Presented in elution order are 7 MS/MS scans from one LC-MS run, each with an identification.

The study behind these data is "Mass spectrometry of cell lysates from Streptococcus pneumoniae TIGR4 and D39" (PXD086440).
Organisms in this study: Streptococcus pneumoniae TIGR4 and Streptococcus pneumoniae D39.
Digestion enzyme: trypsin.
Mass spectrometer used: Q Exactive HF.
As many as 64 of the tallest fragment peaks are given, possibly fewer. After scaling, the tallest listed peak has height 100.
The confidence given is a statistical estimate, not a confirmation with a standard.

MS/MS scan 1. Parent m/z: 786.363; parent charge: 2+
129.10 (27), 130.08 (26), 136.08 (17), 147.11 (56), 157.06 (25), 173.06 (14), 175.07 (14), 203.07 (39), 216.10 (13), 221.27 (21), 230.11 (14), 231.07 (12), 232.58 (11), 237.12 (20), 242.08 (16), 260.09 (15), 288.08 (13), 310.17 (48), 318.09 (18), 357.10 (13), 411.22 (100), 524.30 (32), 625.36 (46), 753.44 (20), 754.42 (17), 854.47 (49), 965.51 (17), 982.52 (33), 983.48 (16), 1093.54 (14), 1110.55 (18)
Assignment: SDDGSQQTQTITYK
Conf.: secure
Modified residues: none
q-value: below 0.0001
Protein: Lipoprotein, putative (SPD_0179, A0A0H2ZMJ7)
Labelled peaks: 411.22 y(3), 147.11 y(1), 854.47 y(7), 310.17 y(2), 625.36 y(5), 203.07 b(2), 982.52 y(8), 524.30 y(4), 129.10 y(1)-H2O, 130.08 y(1)-NH3, 318.09 b(3), 136.08 imm Y, 965.51 y(8)-NH3, 242.08 int DGS-H2O, 260.09 int DGS, 173.06 int DG, 1093.54 y(9)-NH3, 175.07 a(2), 230.11 int QT, 288.08 int DDG, 357.10 b(4)-H2O, 216.10 int SQ

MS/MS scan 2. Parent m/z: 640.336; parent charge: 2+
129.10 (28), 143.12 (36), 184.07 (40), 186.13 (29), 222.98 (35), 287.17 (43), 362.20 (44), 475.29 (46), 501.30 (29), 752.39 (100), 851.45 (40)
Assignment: GSGLNVYNLGTGK
Conf.: probable
Modified residues: none
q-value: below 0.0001
Protein: UDP-glucose 4-epimerase (galE-1, A0A0H2ZN75)
Labelled peaks: 752.39 y(7), 475.29 y(5), 362.20 y(4), 287.17 y(3)-H2O, 184.07 b(3)-H2O, 851.45 y(8), 129.10 y(1)-H2O

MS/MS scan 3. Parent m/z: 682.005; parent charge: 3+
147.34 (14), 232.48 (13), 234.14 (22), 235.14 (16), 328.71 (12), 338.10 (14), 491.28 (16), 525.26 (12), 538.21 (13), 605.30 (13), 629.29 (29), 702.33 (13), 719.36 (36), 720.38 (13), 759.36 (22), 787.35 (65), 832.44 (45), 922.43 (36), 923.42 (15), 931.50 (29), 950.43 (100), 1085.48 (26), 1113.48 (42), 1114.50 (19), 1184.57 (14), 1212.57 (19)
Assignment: VREEDSAYYVLNNGSISK
Conf.: probable
Modified residues: none
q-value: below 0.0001
Protein: Arginine repressor (argR, A0A0H2ZPQ5)
Labelled peaks: 950.43 b(8), 787.35 b(7), 832.44 y(8), 1113.48 b(9), 719.36 y(7), 922.43 a(8), 931.50 y(9), 629.29 b(5), 1085.48 a(9), 759.36 a(7), 234.14 y(2), 1212.57 b(10), 491.28 y(5), 702.33 y(7)-NH3

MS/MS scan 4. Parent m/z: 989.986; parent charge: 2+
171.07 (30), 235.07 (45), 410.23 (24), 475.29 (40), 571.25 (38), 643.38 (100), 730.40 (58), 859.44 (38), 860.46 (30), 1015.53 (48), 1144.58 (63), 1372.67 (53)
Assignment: M[+15.9949]STTGIEVEGVESPAAGLSK
Conf.: probable
Modified residues: oxidation on M1
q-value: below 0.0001
Protein: Phenylalanine--tRNA ligase beta subunit (pheT, Q97S34)
Labelled peaks: 643.38 y(7), 1144.58 y(12), 730.40 y(8), 1015.53 y(11), 235.07 b(2), 475.29 y(5), 859.44 y(9)

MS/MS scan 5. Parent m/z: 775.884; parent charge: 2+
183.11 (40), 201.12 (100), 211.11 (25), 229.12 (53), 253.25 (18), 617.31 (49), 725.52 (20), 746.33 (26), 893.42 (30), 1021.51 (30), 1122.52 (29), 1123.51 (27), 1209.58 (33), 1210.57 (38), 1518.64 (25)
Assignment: EVLSTQFESHFAR
Conf.: probable
Modified residues: none
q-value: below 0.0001
Protein: Aminopeptidase (pepN, A0A0H2ZN13)
Labelled peaks: 201.12 a(2), 229.12 b(2), 617.31 y(5), 1210.57 y(10) M+1, 1209.58 y(10), 893.42 y(7), 1122.52 y(9), 211.11 b(2)-H2O

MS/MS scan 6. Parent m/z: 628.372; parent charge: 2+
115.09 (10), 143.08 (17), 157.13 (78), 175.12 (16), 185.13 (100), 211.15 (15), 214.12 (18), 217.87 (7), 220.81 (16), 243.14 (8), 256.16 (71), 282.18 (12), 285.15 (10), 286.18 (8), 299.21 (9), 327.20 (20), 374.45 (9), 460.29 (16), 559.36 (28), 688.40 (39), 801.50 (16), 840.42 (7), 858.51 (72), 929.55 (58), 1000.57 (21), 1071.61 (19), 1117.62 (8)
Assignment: ALAAAGLEVTAIR
Conf.: secure
Modified residues: none
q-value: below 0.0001
Protein: Small ribosomal subunit protein uS11 (rpsK, Q04ML2)
Labelled peaks: 185.13 b(2), 157.13 a(2), 858.51 y(8), 256.16 b(3), 929.55 y(9), 688.40 y(6), 559.36 y(5), 1000.57 y(10), 327.20 b(4), 1071.61 y(11), 214.12 int AAA, 143.08 int AA, 801.50 y(7), 460.29 y(4), 175.12 y(1), 115.09 int AA-CO, 299.21 a(4), 243.14 int LE

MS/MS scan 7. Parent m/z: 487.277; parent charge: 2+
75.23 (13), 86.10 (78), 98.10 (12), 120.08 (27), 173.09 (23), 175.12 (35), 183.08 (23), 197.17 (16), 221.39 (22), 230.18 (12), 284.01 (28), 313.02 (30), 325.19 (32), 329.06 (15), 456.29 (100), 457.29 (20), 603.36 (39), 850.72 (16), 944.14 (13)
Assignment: EAGLFPLAR
Conf.: probable
Modified residues: none
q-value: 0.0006
Protein: S1 RNA binding domain (SPD_0802, A0A0H2ZMZ1)
Labelled peaks: 456.29 y(4), 86.10 imm L/I, 603.36 y(5), 175.12 y(1), 120.08 imm F, 173.09 a(2), 183.08 b(2)-H2O